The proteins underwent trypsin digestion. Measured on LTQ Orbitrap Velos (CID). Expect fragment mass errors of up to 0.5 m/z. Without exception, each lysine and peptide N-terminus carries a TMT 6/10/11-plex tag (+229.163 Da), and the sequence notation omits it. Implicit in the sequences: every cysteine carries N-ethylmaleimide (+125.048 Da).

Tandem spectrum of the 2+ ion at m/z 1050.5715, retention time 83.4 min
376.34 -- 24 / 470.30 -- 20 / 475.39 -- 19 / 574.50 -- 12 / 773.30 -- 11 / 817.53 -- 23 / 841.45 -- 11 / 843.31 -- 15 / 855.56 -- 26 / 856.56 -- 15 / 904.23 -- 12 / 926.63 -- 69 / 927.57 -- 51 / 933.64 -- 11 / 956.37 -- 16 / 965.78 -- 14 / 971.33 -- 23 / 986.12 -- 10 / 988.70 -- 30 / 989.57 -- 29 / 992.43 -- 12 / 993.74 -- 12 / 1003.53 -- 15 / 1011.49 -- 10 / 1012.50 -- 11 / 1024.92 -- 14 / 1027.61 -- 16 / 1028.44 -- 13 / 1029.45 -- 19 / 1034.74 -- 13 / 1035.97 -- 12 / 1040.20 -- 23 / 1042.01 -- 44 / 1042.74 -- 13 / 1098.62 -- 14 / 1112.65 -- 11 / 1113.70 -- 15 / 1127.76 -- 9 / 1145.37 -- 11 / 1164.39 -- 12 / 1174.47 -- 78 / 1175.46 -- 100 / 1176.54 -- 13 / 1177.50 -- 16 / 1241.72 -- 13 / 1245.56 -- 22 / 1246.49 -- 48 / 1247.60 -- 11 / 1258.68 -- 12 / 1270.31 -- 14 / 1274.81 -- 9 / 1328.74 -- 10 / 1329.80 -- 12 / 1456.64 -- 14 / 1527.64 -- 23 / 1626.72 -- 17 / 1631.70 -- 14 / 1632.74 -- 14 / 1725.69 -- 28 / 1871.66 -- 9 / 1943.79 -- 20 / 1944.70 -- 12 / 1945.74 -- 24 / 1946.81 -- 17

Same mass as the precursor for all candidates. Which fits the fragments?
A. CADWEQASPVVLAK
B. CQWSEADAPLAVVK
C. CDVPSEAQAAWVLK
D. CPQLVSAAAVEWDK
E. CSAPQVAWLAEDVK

CQWSEADAPLAVVK, choice B. Matched b and y ions stand at 5 for A, 12 for B, 3 for C, 2 for D and 4 for E.

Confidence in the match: 99%
Peak identities: 376.34 = y1, 475.39 = y2, 574.50 = y3, 841.45 = b4-H2O, 855.56 = y6, 856.56 = y6 iso1, 926.63 = y7, 927.57 = y7 iso1, 988.70 = b5, 1042.01 = prec-H2O 2+, 1112.65 = y9, 1174.47 = b7, 1241.72 = y10, 1245.56 = b8, 1328.74 = y11